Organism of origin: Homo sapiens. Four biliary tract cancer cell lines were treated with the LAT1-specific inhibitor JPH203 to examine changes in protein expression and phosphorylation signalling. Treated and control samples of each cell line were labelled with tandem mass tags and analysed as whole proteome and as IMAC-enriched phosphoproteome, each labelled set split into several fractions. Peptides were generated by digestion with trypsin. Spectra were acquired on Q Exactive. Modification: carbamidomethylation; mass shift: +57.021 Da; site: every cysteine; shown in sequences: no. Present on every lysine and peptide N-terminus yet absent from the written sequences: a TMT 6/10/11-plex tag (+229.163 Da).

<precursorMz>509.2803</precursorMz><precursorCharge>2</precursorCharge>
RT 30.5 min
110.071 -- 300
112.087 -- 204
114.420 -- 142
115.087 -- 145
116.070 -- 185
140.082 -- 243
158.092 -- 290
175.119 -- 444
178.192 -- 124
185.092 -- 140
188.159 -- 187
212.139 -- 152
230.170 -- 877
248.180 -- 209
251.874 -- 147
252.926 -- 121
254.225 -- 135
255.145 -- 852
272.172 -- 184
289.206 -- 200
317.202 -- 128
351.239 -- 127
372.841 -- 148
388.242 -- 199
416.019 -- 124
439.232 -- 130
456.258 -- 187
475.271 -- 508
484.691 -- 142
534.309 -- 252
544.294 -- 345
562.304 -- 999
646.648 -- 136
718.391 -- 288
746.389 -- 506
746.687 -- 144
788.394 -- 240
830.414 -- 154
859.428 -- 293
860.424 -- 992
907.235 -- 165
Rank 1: SASSPSPR
Confidence: 0.99
Molecular formula: C39[13C]4H73N12[15N]O15; Explained intensity: 59%; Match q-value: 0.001; Protein's organism: Homo sapiens; Observed mass: 1016.546 Da
Explained peaks: 112.087 [Imm-R-NH3], 158.092 [y1-NH3], 175.119 [y1], 185.092 [int. SP], 230.170 [whole tag], 255.145 [y2-NH3], 272.172 [y2], 289.206 [a1], 317.202 [b1], 388.242 [b2], 439.232 [y4-NH3], 456.258 [y4], 475.271 [b3], 534.309 [a4], 544.294 [b4-H2O], 562.304 [b4], 718.391 [a6], 746.389 [b6]